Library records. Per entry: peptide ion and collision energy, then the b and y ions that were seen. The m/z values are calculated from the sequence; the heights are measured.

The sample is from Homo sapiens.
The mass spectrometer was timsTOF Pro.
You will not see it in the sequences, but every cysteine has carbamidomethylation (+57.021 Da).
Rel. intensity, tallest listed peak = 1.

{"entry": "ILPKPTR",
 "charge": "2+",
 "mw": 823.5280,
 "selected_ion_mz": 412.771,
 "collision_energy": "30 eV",
 "ms2": [[276.167, 0.158, "y2"], [373.219, 1.000, "y3"], [501.314, 0.795, "y4"], [598.367, 0.670, "y5"], [711.451, 0.214, "y6"]]}

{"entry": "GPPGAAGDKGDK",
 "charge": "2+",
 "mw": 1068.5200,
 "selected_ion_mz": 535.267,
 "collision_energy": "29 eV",
 "ms2": [[508.251, 1.000, "b7"], [562.283, 0.494, "y5"], [623.278, 0.964, "b8"], [808.395, 0.940, "b10"], [818.400, 0.940, "y9"], [915.453, 0.506, "y10"]]}

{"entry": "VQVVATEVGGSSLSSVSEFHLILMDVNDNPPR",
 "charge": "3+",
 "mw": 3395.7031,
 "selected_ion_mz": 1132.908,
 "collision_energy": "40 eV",
 "ms2": [[327.203, 0.781, "b3"], [426.271, 0.252, "b4"], [497.308, 0.596, "b5"], [598.356, 0.417, "b6"], [826.467, 0.305, "b8"], [883.488, 0.762, "b9"], [926.433, 0.603, "y8"], [940.510, 0.404, "b10"], [1057.542, 0.603, "b21++"], [1142.076, 1.000, "y20++"], [1185.592, 0.444, "y21++"], [1257.618, 0.066, "y23++"], [1286.129, 0.245, "y24++"], [1335.663, 0.742, "y25++"]]}

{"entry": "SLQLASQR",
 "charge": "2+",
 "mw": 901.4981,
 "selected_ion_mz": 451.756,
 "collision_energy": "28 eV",
 "ms2": [[390.210, 0.708, "y3"], [461.247, 0.944, "y4"], [574.331, 1.000, "y5"], [702.389, 0.368, "y6"], [815.473, 0.069, "y7"]]}